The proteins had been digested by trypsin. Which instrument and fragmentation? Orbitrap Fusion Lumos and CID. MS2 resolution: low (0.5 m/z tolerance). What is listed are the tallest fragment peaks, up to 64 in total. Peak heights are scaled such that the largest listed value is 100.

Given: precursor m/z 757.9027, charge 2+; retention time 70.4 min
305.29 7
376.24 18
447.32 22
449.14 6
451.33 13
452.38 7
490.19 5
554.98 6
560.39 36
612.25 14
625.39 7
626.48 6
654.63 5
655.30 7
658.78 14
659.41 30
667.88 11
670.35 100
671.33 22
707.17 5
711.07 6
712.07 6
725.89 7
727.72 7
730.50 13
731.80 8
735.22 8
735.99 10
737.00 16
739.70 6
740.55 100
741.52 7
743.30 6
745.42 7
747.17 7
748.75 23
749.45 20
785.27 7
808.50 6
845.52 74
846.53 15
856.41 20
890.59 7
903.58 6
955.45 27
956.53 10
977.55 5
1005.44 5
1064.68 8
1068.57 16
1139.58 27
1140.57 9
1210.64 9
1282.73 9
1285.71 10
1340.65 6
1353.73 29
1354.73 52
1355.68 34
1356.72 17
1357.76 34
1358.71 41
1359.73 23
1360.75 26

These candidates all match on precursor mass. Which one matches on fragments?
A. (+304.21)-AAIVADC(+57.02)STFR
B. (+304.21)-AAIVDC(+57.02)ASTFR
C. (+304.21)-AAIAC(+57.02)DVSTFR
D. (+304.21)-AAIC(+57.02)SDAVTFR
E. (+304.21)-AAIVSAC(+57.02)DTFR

Answer: A, (+304.21)-AAIVADC(+57.02)STFR. b and y ions matched in the spectrum: 14 for A, 11 for B, 9 for C, 7 for D and 10 for E.

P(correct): 0.99
Fragment assignments:
305.29	y2-NH3
376.24	b1
447.32	b2
560.39	b3
659.41	b4
670.35	y5
671.33	y5 iso1
730.50	b5
748.75	p-H2O++
785.27	y6
845.52	b6
846.53	b6 iso1
856.41	y7
955.45	y8
956.53	y8 iso1
977.55	a7
1005.44	b7
1064.68	a8
1068.57	y9
1139.58	y10
1140.57	y10 iso1
1340.65	b10